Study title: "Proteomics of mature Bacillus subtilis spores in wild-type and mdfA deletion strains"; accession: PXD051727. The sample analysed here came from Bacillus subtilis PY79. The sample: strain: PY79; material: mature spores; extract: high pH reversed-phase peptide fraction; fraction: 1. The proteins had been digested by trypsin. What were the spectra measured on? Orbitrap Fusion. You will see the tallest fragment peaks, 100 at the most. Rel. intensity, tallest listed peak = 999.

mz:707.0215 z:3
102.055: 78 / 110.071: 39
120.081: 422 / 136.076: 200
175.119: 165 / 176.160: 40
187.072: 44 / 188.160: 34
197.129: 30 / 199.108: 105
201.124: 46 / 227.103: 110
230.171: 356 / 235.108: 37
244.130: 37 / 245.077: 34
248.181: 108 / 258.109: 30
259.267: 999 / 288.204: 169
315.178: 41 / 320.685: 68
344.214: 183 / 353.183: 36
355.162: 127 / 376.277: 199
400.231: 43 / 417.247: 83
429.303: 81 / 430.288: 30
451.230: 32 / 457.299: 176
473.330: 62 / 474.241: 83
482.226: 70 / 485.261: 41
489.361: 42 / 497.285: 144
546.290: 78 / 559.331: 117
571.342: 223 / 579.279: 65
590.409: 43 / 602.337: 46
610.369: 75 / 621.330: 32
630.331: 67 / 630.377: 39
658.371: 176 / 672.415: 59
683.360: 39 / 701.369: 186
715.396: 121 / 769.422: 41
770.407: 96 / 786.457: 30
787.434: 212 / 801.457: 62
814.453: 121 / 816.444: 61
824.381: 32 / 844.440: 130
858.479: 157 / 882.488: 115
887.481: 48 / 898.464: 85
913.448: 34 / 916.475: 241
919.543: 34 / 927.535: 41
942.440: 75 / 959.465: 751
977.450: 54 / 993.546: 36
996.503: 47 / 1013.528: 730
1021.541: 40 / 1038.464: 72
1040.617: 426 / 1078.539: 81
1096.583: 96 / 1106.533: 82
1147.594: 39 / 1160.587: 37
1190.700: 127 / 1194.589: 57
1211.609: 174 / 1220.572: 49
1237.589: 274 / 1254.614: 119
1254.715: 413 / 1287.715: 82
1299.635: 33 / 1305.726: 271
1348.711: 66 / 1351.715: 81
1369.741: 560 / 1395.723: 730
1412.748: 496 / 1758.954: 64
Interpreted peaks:
| m/z | ion |
|---|---|
| 175.119 | y1 |
| 288.204 | y2 |
| 417.247 | y3 |
| 546.290 | y4 |
| 787.434 | y6 |
| 916.475 | y7 |
| 1013.528 | y8 |
| 1160.587 | y9 |
| 344.214 | b1 |
| 457.299 | b2 |
| 571.342 | b3 |
| 658.371 | b4 |
| 715.396 | b5 |
| 844.440 | b6 |
| 959.465 | b7 |
| 1106.533 | b8 |
| 769.422 | y6-18 |
| 770.407 | y6-17 |
| 898.464 | y7-18 |
| 996.503 | y8-17 |
| 942.440 | b7-17 |
| 429.303 | a2 |
| 630.377 | a4 |
| 816.444 | a6 |
| 1078.539 | a8 |
| 355.162 | internal-PEQ |
| 485.261 | internal-LEEL |
| 102.055 | imm. E |
| 120.081 | imm. F |
| 230.171 | tag ion |
Assignment: (tmt)-NINSGEDFPEQLEELR
Conf.: 99%
Modified residues: a TMT 6/10/11-plex tag on the N-terminus; Calculated monoisotopic mass: 2118.0432 Da; Mass error: -0.3 ppm; Bond coverage: 14 of 15; Protein match: Uncharacterized protein YvbT (yvbT, O32254); Precursor neutral mass: 2118.043 Da; Residues whose order the peaks leave open: Q11-L12